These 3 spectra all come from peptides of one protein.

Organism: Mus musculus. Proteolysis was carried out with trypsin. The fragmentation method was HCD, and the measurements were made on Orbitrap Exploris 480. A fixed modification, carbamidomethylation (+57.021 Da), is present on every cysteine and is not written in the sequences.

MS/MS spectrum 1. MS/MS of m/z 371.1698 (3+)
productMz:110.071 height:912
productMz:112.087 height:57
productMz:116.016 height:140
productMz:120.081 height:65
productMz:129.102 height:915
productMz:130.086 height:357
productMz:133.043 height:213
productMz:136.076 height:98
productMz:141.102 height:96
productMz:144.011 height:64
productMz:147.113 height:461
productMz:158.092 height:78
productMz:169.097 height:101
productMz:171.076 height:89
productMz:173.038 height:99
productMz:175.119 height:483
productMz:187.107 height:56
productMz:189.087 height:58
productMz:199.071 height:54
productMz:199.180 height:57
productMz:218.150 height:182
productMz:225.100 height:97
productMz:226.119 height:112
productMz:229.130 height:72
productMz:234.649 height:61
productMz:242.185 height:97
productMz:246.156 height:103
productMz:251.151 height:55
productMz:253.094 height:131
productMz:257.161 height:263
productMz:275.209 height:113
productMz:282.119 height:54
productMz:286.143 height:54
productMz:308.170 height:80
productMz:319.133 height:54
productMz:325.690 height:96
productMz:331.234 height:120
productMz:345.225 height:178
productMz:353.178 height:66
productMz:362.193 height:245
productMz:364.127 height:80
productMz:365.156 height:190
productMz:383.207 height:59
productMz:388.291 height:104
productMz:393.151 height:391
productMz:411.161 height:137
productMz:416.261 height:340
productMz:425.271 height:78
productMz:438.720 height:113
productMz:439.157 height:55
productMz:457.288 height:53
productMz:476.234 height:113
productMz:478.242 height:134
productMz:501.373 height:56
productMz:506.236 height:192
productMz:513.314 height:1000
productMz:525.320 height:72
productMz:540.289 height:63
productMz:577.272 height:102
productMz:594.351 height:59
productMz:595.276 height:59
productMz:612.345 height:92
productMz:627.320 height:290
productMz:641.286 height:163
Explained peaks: 175.12 -> y1; 246.16 -> y2; 345.23 -> y3; 416.26 -> y4; 513.31 -> y5; 257.16 -> y5++; 325.69 -> y6++; 383.21 -> y7++; 476.23 -> y9++; 158.09 -> y1-NH3; 229.13 -> y2-NH3; 438.72 -> y8-H2O++; 133.04 -> a1; 439.16 -> internal GEDH; 110.07 -> Imm-H; 112.09 -> Imm-R-NH3
Peptide: CGEDHPAVAR (secure, 99%)

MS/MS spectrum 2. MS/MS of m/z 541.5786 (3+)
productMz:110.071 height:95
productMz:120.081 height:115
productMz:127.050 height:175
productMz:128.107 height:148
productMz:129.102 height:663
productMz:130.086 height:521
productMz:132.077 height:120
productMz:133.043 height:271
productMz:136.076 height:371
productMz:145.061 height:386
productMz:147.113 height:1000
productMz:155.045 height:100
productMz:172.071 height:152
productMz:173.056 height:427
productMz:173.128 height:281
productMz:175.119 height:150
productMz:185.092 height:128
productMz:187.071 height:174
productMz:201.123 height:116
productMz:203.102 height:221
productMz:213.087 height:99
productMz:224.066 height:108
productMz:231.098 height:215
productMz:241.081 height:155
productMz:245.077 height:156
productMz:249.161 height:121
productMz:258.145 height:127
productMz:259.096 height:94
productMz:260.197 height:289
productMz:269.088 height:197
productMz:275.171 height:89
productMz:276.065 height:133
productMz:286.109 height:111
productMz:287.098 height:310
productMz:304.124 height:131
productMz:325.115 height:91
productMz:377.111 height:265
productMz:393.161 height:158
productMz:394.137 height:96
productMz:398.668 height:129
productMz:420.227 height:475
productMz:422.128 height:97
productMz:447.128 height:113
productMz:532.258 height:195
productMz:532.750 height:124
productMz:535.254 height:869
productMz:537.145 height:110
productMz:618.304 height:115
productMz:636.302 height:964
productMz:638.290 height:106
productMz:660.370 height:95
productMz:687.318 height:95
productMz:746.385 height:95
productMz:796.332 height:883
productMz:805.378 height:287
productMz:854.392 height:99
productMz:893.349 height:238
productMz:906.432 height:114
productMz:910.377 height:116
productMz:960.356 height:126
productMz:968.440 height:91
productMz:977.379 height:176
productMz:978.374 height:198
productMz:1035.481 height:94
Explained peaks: 147.11 -> y1; 275.17 -> y2; 660.37 -> y5; 906.43 -> y7; 1035.48 -> y8; 201.12 -> b2; 129.10 -> y1-H2O; 130.09 -> y1-NH3; 258.15 -> y2-NH3; 173.13 -> a2
Peptide: VTEEEEDMKQEQK (secure, 99%)
Further peaks fit a co-eluting peptide: DGNCTDCIK, 2+, precursor 541.72. Ions: 173.06 -> b2; 260.20 -> y2; 287.10 -> b3; 420.23 -> y3; 447.13 -> b4; 535.25 -> y4; 636.30 -> y5; 796.33 -> y6; 910.38 -> y7

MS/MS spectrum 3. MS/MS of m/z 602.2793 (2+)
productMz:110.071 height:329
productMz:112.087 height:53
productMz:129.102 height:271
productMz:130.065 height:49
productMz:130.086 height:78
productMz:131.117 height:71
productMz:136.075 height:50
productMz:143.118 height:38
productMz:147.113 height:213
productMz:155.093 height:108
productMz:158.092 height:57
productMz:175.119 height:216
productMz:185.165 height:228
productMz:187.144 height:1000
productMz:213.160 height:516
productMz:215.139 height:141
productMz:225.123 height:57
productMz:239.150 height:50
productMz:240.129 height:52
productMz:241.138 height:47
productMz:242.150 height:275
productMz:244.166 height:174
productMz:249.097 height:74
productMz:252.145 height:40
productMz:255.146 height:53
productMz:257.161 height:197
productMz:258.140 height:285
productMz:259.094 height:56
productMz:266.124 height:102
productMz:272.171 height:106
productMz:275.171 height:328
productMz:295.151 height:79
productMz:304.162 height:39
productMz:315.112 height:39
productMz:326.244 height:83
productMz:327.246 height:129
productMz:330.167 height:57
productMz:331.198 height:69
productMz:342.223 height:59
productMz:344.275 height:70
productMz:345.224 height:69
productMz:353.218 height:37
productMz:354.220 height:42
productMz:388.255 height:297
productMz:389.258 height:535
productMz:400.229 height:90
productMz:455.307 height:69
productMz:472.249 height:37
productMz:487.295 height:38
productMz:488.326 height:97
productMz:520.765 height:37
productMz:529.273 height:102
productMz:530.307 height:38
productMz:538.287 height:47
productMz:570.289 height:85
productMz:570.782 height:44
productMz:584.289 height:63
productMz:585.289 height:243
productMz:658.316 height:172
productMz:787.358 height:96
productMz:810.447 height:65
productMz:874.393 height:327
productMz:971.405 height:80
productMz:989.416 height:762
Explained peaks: 175.12 -> y1; 272.17 -> y2; 400.23 -> y3; 529.27 -> y4; 658.32 -> y5; 787.36 -> y6; 874.39 -> y7; 989.42 -> y8; 215.14 -> b2; 330.17 -> b3; 158.09 -> y1-NH3; 255.15 -> y2-NH3; 971.41 -> y8-H2O; 187.14 -> a2; 112.09 -> Imm-R-NH3
Peptide: TLDSEEEQPR (secure, 99%)

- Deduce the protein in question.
  HIRA-interacting protein 3 (Hirip3, Q8BLH7).

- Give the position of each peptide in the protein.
  VTEEEEDMKQEQK (166-178), CGEDHPAVAR (464-473), TLDSEEEQPR (572-581).

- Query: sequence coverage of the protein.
  Covered: 33 of 601 residues = 5%.